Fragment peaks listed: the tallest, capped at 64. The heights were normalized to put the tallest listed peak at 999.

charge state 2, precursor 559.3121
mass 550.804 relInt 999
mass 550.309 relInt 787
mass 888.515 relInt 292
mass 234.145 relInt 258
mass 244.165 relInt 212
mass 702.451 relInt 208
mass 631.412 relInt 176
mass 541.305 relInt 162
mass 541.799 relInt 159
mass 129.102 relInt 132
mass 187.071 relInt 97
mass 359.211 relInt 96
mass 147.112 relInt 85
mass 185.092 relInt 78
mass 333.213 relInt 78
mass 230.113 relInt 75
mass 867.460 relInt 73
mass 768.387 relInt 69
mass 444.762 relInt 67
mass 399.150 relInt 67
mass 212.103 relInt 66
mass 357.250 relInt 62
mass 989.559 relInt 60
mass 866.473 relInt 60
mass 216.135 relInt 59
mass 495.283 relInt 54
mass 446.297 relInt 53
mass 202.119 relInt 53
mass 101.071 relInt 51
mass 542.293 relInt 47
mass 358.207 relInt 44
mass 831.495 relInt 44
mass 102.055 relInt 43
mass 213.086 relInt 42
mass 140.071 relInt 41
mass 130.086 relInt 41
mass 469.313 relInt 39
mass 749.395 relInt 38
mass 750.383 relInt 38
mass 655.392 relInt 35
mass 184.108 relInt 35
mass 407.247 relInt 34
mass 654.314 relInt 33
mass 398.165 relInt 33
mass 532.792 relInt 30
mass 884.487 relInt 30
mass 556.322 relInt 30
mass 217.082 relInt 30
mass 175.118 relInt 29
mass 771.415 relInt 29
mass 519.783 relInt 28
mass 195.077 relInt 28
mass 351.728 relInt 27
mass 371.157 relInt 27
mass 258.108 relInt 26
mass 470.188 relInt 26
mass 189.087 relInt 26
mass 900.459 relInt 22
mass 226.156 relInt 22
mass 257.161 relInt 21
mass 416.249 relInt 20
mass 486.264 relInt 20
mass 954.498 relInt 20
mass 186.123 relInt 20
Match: QTGEAGKLVSK
Confidence in the match: 90%
Other contenders: none
Modified residues: none; Precursor error: -3.8 ppm; Share of listed intensity explained: 76%; Bond coverage: 9 of 10; Protein match: Succinate--CoA ligase [ADP-forming] subunit beta (sucC, B2UMH5); Species: Akkermansia muciniphila; Precursor neutral mass: 1116.610 Da; Residues the ladder does not order: G6-K7
Marked peaks: 550.804 -> parent-NH3++; 550.309 -> parent-H2O++; 888.515 -> y9; 234.145 -> y2; 702.451 -> y7; 631.412 -> y6; 129.102 -> y1-H2O; 187.071 -> internal GE; 147.112 -> y1; 333.213 -> y3; 230.113 -> b2; 867.460 -> b9-NH3; 768.387 -> b8-NH3; 444.762 -> y9++; 399.150 -> b4-NH3; 212.103 -> b2-H2O; 989.559 -> y10; 866.473 -> b9-H2O; 216.135 -> y2-H2O; 495.283 -> y10++; 446.297 -> y4; 202.119 -> a2; 101.071 -> a1; 831.495 -> y8; 102.055 -> imm(E); 213.086 -> b2-NH3; 130.086 -> y1-NH3; 407.247 -> y8-H2O++; 654.314 -> b7-H2O; 398.165 -> b4-H2O; 884.487 -> b9; 351.728 -> y7++; 258.108 -> internal GEA; 470.188 -> b5-NH3; 257.161 -> internal AGK; 416.249 -> y8++; 486.264 -> b10++; 954.498 -> b10-NH3; 186.123 -> internal GK

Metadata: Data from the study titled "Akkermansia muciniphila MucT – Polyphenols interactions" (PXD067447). Sample species: Akkermansia muciniphila ATCC BAA-835. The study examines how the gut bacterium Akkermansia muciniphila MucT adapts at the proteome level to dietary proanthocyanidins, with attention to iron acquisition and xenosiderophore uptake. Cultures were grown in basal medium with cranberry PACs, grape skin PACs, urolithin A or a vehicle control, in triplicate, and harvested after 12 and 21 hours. Experimental condition: strain: MucT (ATCC BAA-835); material: cells; medium: basal medium; treatment: vehicle control; time: 12 h. The peptides result from digestion with trypsin. Instrument used: Orbitrap Exploris 480. Fragmentation used: HCD.